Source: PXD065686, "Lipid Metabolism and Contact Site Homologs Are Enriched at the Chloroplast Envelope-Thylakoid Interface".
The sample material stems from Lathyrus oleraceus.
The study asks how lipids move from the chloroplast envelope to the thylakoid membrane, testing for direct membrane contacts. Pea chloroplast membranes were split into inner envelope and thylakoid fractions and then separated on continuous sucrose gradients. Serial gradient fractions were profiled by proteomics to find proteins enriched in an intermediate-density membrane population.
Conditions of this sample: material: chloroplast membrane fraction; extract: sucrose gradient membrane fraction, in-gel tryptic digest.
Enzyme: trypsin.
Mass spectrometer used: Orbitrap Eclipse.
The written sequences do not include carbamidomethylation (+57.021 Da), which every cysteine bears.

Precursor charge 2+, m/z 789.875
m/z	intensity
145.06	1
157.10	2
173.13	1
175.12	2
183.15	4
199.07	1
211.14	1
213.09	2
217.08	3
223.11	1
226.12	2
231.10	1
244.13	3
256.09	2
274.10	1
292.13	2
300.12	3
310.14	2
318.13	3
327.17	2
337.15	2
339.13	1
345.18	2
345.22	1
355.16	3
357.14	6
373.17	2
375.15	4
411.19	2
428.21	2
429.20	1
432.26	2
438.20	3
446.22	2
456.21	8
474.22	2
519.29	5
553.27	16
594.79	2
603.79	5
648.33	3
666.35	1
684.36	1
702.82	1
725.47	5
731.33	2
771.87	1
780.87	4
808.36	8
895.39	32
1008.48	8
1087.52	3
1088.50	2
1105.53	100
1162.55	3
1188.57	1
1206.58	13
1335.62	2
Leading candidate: VGSETPISCESSGLR, 99%
Chemical formula: C63H107N19O26S; Calculated monoisotopic mass: 1577.7355 Da; Bonds covered: 12 of 14; Source protein: RING-type E3 ubiquitin transferase (KIW84_064611, A0A9D4WAR0); Protein positions: 108-122; Protein's organism: Pisum sativum; Stretches of unproven order: V1-G2, G13-L14
Fragment assignments: 145.06: int. GS; 157.10: b2; 175.12: y1; 183.15: int. PI-CO; 199.07: int. SE-H2O; 211.14: int. PI; 213.09: int. ET-H2O; 217.08: int. SE; 226.12: b3-H2O; 231.10: int. ET; 244.13: b3; 256.09: int. GSE-H2O; 274.10: int. GSE; 300.12: int. SET-H2O; 318.13: int. SET; 345.18: a4; 345.22: y3; 355.16: b4-H2O; 373.17: b4; 375.15: int. GSET; 432.26: y4; 446.22: a5; 456.21: b5-H2O; 474.22: b5; 519.29: y5; 553.27: y10++; 594.79: y11-H2O++; 603.79: y11++; 648.33: y6; 666.35: b7-H2O; 684.36: b7; 702.82: y13-H2O++; 731.33: y14-H2O++; 780.87: prec-H2O++; 808.36: y7; 895.39: y8; 1008.48: y9; 1087.52: y10-H2O; 1088.50: y10-NH3; 1105.53: y10; 1188.57: y11-H2O; 1206.58: y11; 1335.62: y12